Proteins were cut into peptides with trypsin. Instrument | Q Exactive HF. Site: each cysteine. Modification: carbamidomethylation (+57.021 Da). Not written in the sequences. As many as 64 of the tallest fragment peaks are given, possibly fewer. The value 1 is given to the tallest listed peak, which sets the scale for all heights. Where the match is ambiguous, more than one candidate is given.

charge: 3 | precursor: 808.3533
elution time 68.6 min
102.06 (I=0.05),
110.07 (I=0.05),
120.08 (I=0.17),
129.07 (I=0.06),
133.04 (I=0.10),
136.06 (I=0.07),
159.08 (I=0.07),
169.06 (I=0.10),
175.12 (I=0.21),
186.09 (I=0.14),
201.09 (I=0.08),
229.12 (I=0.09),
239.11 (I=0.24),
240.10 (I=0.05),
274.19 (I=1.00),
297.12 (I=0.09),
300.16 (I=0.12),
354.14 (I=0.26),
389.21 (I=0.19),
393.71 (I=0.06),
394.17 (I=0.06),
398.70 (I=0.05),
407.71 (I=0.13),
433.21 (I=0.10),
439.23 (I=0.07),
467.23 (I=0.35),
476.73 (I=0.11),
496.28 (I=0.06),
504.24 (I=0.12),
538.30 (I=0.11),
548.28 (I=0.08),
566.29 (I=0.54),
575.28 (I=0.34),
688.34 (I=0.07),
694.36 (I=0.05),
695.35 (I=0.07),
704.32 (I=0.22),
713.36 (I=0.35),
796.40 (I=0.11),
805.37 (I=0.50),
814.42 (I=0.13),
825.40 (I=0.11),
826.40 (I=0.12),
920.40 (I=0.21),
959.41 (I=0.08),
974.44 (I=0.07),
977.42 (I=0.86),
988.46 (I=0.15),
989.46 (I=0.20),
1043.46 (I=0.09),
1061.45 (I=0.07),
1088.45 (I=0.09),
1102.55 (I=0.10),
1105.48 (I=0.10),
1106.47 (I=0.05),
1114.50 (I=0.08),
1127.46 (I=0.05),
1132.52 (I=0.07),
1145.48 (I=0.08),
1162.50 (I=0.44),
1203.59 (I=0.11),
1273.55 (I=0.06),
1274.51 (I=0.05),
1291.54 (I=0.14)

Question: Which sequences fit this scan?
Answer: {"THDLVFTCSAEGQGDTEADDVR": "99%"}

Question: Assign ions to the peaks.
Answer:
  102.06 imm(E)
  110.07 imm(H)
  120.08 imm(F)
  133.04 imm(C(cam))
  159.08 int. SA
  175.12 y1
  186.09 int. GQ
  201.09 int. AE
  229.12 int. DL
  239.11 b2
  274.19 y2
  354.14 b3
  389.21 y3
  398.70 b7-H2O 2+
  407.71 b7 2+
  439.23 a4
  467.23 b4
  504.24 y4
  538.30 a5
  548.28 b5-H2O
  566.29 b5
  575.28 y5
  695.35 b6-H2O
  704.32 y6
  713.36 b6
  796.40 b7-H2O
  805.37 y7
  814.42 b7
  920.40 y8
  959.41 y9-H2O
  974.44 b8
  977.42 y9
  1043.46 b9-H2O
  1088.45 y10-NH3
  1105.48 y10
  1114.50 b10-H2O
  1132.52 b10
  1145.48 y11-NH3
  1162.50 y11
  1274.51 y12-NH3
  1291.54 y12

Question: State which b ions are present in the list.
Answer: b2, b3, b4, b5, b6, b7, b8 and b10.

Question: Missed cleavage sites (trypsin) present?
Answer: None present.